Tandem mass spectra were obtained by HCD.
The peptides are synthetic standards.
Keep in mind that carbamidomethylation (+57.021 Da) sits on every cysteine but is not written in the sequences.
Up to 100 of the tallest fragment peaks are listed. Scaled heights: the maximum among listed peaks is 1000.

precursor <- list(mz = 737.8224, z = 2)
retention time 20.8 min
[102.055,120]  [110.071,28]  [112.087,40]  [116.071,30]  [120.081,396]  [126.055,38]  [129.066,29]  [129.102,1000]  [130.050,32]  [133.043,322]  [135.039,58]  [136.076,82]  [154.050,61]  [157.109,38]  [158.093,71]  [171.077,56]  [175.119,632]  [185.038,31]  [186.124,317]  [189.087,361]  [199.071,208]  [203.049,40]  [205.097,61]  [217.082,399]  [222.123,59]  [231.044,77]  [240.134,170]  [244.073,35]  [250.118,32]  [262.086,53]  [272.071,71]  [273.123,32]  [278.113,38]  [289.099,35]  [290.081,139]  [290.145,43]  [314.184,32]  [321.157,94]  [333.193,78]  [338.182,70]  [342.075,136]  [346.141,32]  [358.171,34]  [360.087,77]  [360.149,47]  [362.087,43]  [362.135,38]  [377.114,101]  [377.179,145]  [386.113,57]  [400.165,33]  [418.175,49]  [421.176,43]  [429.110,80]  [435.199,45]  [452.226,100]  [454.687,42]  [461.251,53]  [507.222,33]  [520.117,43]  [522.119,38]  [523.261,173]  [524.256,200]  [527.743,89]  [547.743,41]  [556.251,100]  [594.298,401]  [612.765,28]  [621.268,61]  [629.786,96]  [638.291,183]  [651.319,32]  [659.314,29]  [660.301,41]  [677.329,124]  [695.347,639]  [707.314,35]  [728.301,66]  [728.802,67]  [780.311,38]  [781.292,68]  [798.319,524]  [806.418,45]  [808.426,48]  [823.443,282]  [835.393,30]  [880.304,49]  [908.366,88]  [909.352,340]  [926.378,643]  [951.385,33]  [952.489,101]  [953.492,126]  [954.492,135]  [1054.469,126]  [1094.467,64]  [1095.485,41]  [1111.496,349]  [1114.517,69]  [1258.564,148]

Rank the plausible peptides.
SEFGKQCNFSDR
Assignment confidence: 0.99

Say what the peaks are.
102.055 (immonium E); 112.087 (immonium R-NH3); 120.081 (immonium F); 133.043 (immonium C(cam)); 157.109 (y1-H2O); 158.093 (y1-NH3); 175.119 (y1); 186.124 (int(GK)); 189.087 (a2); 199.071 (b2-H2O); 205.097 (int(FG)); 217.082 (b2); 273.123 (y2-NH3); 289.099 (int(QC)); 290.145 (y2); 314.184 (int(GKQ)); 333.193 (int(FGK)); 346.141 (b3-H2O); 360.149 (y3-NH3); 377.179 (y3); 421.176 (b4); 454.687 (y7-H2O^2+); 461.251 (int(FGKQ)); 507.222 (y4-NH3); 524.256 (y4); 527.743 (y8^2+); 547.743 (y9-NH3^2+); 556.251 (y9^2+); 621.268 (y5-NH3); 629.786 (y10^2+); 638.291 (y5); 659.314 (b6-H2O); 660.301 (b6-NH3); 677.329 (b6); 780.311 (y6-H2O); 781.292 (y6-NH3); 798.319 (y6); 908.366 (y7-H2O); 909.352 (y7-NH3); 926.378 (y7); 951.385 (b8); 1054.469 (y8); 1094.467 (y9-NH3); 1111.496 (y9); 1258.564 (y10)

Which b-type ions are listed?
b2, b4, b6 and b8.

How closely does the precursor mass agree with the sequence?
By calculation the m/z is 737.8226, which means an error of -0.3 ppm.

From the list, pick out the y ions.
y1, y2, y3, y4, y5, y6, y7, y8, y9 and y10.

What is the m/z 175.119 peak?
The identity of the m/z 175.119 peak is y1: the last residue (R), charge 1+.